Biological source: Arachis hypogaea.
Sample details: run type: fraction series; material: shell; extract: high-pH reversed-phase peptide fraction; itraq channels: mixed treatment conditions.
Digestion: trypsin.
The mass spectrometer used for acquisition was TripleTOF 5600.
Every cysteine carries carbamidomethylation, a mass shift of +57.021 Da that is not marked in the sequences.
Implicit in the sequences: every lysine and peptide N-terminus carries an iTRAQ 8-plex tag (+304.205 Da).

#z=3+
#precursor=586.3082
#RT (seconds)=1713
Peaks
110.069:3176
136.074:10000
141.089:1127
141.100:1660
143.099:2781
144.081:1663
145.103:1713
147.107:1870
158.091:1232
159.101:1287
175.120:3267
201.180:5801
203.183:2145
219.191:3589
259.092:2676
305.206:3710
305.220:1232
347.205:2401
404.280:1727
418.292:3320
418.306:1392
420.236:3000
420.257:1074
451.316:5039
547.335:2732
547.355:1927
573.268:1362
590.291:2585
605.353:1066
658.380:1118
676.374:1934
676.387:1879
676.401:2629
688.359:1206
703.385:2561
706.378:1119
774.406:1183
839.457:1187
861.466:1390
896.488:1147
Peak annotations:
175.120  y1 +R
347.205  y3 +AT
590.291  y5 +QD
703.385  y6 +I
774.406  y7 +A
418.292  b1 +L
547.335  b2 +E
676.387  b3 +E
839.457  b4 +Y
158.091  y1-NH3
573.268  y5-NH3
658.380  b3-H2O
136.074  imm. Y
Best hit: LEEYGSAIQDATR
Chance of being right: 99%
Molecular formula: C68[13C]7H121N20[15N]O27
Mass error: +4.6 ppm
Share of listed intensity explained: 37%
Bond coverage: 9 of 12
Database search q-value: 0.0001
Protein match: Serine/threonine-protein phosphatase 5 (Ahy_B07g088588, A0A444YEY2)
Species: Arachis hypogaea
Neutral mass: 1755.903 Da
Stretches of unproven order: G5-S6, Q9-D10, A11-T12